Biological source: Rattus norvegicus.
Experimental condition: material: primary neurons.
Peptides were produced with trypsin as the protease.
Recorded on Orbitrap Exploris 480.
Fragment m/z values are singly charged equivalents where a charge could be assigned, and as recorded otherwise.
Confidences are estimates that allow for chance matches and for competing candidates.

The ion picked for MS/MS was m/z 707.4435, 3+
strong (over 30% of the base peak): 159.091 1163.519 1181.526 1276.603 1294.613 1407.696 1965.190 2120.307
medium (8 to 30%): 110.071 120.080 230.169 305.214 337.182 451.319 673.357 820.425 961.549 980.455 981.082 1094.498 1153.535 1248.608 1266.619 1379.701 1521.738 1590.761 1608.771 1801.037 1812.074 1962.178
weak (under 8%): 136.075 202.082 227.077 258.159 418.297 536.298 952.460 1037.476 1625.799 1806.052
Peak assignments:
mz,ion
136.075,immonium Y
305.214,intact tag
418.297,b1
451.319,y1
961.549,b6
2120.307,prec
Possible sequences:
  [TMTpro]-LTEELAYLK[TMTpro]K[TMTpro] (toss-up, 50%)
  another sequence or form (toss-up, 50%)